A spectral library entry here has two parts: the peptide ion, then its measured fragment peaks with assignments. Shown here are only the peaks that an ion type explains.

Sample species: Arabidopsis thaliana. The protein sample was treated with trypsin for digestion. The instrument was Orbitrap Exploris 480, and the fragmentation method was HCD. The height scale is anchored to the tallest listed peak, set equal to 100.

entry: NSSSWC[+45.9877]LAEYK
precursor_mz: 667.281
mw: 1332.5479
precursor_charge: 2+
productMz: [129.103, 130.087, 136.076, 147.077, 147.113, 157.061, 159.092, 174.088, 175.072, 184.072, 185.057, 201.088, 202.083, 246.125, 263.090, 271.105, 272.088, 274.120, 292.166, 310.177, 314.173, 334.128, 336.086, 358.137, 421.209, 423.117, 439.220, 449.168, 463.169, 510.152, 510.258, 623.342, 772.339, 958.419, 1045.452, 1114.478, 1132.484, 1219.519]
ab: [30, 19, 24, 8, 34, 45, 47, 92, 8, 10, 14, 5, 84, 7, 7, 20, 10, 15, 8, 63, 9, 8, 6, 12, 23, 11, 26, 6, 15, 6, 43, 34, 100, 60, 64, 7, 56, 10]
ion: ["y1-H2O", "y1-NH3", "immonium Y", "int(SS-CO)", "y1", "int(SS-H2O)", "immonium W", "a2", "int(SS)", "b2-H2O", "b2-NH3", "int(AE)", "b2", "int(SW-CO)", "int(C[+45.9877]L)", "b3-H2O", "b3-NH3", "int(SW)", "y2-H2O", "y2", "int(LAE)", "int(C[+45.9877]LA)", "int(WC[+45.9877])", "b4-H2O", "y3-H2O", "int(SWC[+45.9877])", "y3", "int(WC[+45.9877]L)", "int(C[+45.9877]LAE)", "int(SSWC[+45.9877])", "y4", "y5", "y6", "y7", "y8", "y9-H2O", "y9", "y10"]
Certainty: 99%

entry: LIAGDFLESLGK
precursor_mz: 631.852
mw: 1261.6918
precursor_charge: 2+
productMz: [120.081, 129.066, 129.103, 130.087, 147.113, 157.134, 185.129, 186.124, 199.181, 201.123, 204.135, 227.176, 242.150, 243.134, 244.093, 261.161, 298.214, 317.219, 320.125, 357.177, 390.203, 391.162, 404.252, 433.208, 515.285, 533.294, 646.379, 793.446, 908.470, 965.496, 1018.524, 1019.505, 1036.533, 1149.615]
ab: [7, 1, 4, 1, 2, 3, 2, 2, 100, 2, 6, 31, 2, 2, 4, 2, 3, 4, 3, 2, 2, 2, 14, 2, 2, 13, 8, 9, 7, 20, 3, 2, 73, 5]
ion: ["immonium F", "int(AG)", "y1-H2O", "y1-NH3", "y1", "int(IA-CO)", "int(IA)", "y2-H2O", "a2", "int(SL)", "y2", "b2", "int(IAG)", "int(LE)", "int(AGD)", "int(FL)", "b3", "y3", "int(GDF)", "int(IAGD)", "int(FLE)", "int(AGDF)", "y4", "int(GDFL)", "y5-H2O", "y5", "y6", "y7", "y8", "y9", "y10-H2O", "y10-NH3", "y10", "y11"]
Certainty: 99%

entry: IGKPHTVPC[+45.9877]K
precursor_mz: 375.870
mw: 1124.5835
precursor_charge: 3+
productMz: [129.103, 130.087, 141.103, 147.113, 171.113, 173.129, 186.124, 201.124, 207.125, 219.063, 235.120, 239.115, 247.058, 278.100, 296.111, 317.688, 318.157, 336.167, 356.668, 365.673, 393.163, 405.194, 414.200, 420.236, 435.236, 492.231, 497.753, 506.758, 575.270, 593.280, 681.286, 712.330, 730.339, 733.442, 809.382, 827.392]
ab: [100, 17, 3, 25, 3, 4, 26, 3, 5, 6, 27, 2, 5, 2, 12, 3, 3, 5, 4, 14, 44, 21, 62, 7, 12, 7, 7, 22, 2, 14, 3, 4, 11, 2, 8, 40]
ion: ["y1-H2O", "y1-NH3", "b3-H2O++", "y1", "b2", "int(TV-CO)", "int(GK)", "int(TV)", "int(PH-CO)", "int(PC[+45.9877]-CO)", "int(PH)", "int(HT)", "int(PC[+45.9877])", "y2-H2O", "y2", "b6++", "int(PHT-H2O)", "int(PHT)", "y6-H2O++", "y6++", "y3", "y7-H2O++", "y7++", "int(GKPH)", "int(PHTV)", "y4", "y9-H2O++", "y9++", "y5-H2O", "y5", "int(PHTVPC[+45.9877])", "y6-H2O", "y6", "b7", "y7-H2O", "y7"]
Certainty: 99%

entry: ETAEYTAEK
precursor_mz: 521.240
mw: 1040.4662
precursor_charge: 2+
productMz: [129.103, 130.087, 136.076, 145.098, 147.113, 155.082, 173.093, 201.088, 203.103, 213.088, 231.098, 237.124, 247.109, 258.146, 265.119, 276.156, 284.125, 293.115, 302.136, 318.146, 336.156, 347.193, 364.151, 376.151, 394.162, 397.191, 413.168, 430.231, 448.241, 465.199, 576.233, 593.295, 611.305, 722.338, 740.348, 793.376, 811.386, 912.433]
ab: [14, 11, 17, 14, 31, 6, 36, 52, 27, 27, 11, 4, 8, 22, 11, 27, 14, 3, 11, 11, 4, 42, 4, 8, 3, 2, 13, 5, 55, 10, 2, 9, 100, 36, 55, 7, 62, 8]
ion: ["y1-H2O", "y1-NH3", "immonium Y", "int(TA-CO)", "y1", "int(TA-H2O)", "int(TA)", "int(AE)", "a2", "b2-H2O", "b2", "int(YT-CO)", "int(YT-H2O)", "y2-H2O", "int(YT)", "y2", "b3-H2O", "int(EY)", "b3", "int(YTA-H2O)", "int(YTA)", "y3", "int(AEY)", "int(EYT-H2O)", "int(EYT)", "y7-H2O++", "b4-H2O", "y4-H2O", "y4", "int(TAEY)", "b5-H2O", "y5-H2O", "y5", "y6-H2O", "y6", "y7-H2O", "y7", "y8"]
Certainty: 99%